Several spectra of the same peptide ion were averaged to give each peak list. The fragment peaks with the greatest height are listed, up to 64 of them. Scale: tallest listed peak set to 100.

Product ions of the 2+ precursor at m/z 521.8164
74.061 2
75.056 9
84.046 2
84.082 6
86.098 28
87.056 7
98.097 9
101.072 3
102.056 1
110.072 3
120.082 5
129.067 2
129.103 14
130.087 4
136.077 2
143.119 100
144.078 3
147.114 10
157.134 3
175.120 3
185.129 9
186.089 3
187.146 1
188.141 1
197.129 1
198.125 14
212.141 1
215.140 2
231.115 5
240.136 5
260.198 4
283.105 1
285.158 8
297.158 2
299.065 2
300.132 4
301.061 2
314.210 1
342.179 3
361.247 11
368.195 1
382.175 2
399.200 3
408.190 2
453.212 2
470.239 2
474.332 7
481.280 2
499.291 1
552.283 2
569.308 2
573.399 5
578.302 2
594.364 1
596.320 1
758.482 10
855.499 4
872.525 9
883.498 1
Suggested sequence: (cam)-INGQVITIK
Confidence in the match: very strong
Monoisotopic mass: 1041.6182 Da
Explained intensity: 73%
Backbone bonds with an ion: 8 of 8
Organism: Escherichia coli
Residues the ladder does not order: none
Peak identities:
- 74.06: immonium T
- 84.05: immonium Q-NH3
- 84.08: immonium K-NH3
- 86.10: immonium L/I
- 87.06: immonium N
- 101.07: immonium Q
- 129.10: y1-H2O
- 130.09: y1-NH3
- 143.12: a1
- 147.11: y1
- 186.09: GQ internal
- 187.15: IT-CO internal
- 197.13: IT-H2O internal
- 215.14: IT internal
- 260.20: y2
- 285.16: b2
- 300.13: NGQ internal
- 314.21: VIT internal
- 342.18: b3
- 361.25: y3
- 399.20: NGQV internal
- 453.21: b4-NH3
- 470.24: b4
- 474.33: y4
- 552.28: b5-NH3
- 569.31: b5
- 573.40: y5
- 758.48: y7
- 855.50: y8-NH3
- 872.53: y8

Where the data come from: Origin (species): Escherichia coli. Fragmented using HCD.